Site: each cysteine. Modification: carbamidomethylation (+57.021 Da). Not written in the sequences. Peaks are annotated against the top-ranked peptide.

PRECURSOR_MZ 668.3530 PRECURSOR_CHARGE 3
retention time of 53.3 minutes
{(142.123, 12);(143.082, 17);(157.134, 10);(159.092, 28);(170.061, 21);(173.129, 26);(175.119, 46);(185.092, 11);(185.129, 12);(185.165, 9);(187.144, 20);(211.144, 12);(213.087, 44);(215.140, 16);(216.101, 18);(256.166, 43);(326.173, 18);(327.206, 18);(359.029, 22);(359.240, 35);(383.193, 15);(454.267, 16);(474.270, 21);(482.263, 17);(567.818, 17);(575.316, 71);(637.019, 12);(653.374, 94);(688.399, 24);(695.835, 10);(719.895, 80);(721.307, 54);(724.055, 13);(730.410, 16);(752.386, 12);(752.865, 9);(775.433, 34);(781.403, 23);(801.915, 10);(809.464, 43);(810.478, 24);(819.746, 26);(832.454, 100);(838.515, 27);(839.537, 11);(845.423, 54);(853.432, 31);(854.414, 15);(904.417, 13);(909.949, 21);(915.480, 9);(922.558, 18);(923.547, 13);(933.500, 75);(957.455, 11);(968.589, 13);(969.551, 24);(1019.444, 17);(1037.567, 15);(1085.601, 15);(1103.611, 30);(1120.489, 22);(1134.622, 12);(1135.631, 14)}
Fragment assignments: y1 +R 175.12, y3 +AL 359.24, y4 +D 474.27, y5 +T 575.32, y6 +I 688.40, y7 +S 775.43, y8 +G 832.45, y9 +T 933.50, y11 +GL 1103.61, b2 +AA 143.08, b3 +L 256.17, b4 +A 327.21, y11-H2O 1085.60
Likeliest peptide: AALAAETNSAGLTGSITDALR [99%]
Mods: none
Elemental formula: C83H143N25O32
Bonds covered: 12 of 20
From protein: Malate dehydrogenase (NAD-dependent malic enzyme, NAD-ME) (FRAAL5985, Q0RD63)
Neutral mass: 2002.037 Da

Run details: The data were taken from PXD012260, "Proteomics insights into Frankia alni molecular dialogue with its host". The sample originates from Frankia alni ACN14a. Conditions of this sample: strain: ACN14a. Enzymatic digestion was performed using trypsin. MS instrument: Q Exactive.